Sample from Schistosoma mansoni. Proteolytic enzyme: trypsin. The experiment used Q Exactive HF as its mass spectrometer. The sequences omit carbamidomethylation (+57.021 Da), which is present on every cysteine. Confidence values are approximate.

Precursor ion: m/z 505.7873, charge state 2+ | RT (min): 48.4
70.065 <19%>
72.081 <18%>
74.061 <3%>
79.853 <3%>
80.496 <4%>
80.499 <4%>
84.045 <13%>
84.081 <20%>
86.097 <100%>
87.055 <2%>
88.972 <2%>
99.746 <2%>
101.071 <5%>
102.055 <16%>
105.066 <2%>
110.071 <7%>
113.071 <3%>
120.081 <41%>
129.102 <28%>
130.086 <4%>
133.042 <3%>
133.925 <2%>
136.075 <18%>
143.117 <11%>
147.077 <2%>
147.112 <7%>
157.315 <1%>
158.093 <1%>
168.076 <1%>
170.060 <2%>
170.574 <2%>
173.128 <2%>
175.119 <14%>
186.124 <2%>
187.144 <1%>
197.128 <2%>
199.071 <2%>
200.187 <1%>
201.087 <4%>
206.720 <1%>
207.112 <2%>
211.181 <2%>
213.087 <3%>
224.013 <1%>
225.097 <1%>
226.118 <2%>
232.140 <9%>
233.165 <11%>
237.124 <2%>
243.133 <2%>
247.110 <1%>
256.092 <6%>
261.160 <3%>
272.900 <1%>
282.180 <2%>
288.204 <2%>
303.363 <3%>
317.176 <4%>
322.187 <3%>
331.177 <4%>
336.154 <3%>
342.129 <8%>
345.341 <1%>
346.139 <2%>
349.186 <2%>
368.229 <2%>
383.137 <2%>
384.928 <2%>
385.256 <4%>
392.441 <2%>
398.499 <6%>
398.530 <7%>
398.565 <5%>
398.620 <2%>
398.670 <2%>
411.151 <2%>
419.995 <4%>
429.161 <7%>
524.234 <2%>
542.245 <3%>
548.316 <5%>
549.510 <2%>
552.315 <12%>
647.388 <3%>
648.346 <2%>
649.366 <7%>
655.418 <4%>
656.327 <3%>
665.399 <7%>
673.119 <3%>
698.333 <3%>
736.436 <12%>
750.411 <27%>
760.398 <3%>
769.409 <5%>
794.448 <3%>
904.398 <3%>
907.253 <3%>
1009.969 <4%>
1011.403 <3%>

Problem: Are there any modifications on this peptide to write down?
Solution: No modification to report.

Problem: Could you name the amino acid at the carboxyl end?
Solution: It is arginine (R).

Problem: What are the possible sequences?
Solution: LFTTYPIR - 0.99

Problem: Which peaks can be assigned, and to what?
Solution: immonium P = 70.07; immonium T = 74.06; immonium L/I = 86.10; immonium F = 120.08; immonium Y = 136.08; y1-NH3+ = 158.09; y1+ = 175.12; a2+ = 233.17; b2+ = 261.16; y2+ = 288.20; y3-NH3+ = 368.23; y3+ = 385.26; y4+ = 548.32; y5+ = 649.37; y6+ = 750.41

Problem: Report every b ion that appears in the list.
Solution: b2.

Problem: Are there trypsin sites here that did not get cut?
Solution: No.